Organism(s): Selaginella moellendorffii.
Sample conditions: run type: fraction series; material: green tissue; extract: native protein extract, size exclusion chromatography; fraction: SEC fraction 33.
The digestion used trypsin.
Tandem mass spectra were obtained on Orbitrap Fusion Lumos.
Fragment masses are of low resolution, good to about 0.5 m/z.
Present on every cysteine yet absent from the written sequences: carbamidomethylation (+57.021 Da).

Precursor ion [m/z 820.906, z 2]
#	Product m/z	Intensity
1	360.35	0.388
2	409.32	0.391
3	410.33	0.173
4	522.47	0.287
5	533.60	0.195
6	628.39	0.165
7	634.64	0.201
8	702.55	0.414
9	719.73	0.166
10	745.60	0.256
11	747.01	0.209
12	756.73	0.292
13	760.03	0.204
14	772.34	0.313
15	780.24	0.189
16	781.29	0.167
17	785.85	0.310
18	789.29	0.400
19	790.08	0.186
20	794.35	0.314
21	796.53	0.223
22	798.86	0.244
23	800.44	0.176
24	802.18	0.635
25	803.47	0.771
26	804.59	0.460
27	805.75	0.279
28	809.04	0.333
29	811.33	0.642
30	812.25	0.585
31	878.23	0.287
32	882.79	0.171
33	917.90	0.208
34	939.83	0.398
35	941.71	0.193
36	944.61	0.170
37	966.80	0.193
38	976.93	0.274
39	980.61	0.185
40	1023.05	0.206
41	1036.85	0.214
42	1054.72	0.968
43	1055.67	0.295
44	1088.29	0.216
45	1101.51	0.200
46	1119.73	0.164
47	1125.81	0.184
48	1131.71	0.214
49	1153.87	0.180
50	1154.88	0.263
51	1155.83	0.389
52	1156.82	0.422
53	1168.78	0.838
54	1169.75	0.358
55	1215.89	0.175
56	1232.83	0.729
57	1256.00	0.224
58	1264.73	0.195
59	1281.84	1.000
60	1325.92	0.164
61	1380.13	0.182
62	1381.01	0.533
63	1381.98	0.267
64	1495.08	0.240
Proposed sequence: M[Oxidation]IVLNDGNM[Oxidation]VIFDK (confidence 0.99)
Monoisotopic mass: 1639.7950 Da
Intensity explained: 35%
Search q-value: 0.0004
Source protein: Bulb-type lectin domain-containing protein (SELMODRAFT_438249, D8QVB2)
Position in protein: 94-107
Precursor neutral mass: 1639.797 Da
Matched peaks: 409.32 y3, 522.47 y4, 882.79 y7, 939.83 y8, 1054.72 y9, 1168.78 y10, 1281.84 y11, 1381.01 y12, 360.35 b3, 702.55 b6, 1119.73 b10, 1232.83 b11, 1055.67 y9 M+1, 1169.75 y10 M+1, 1381.98 y12 M+1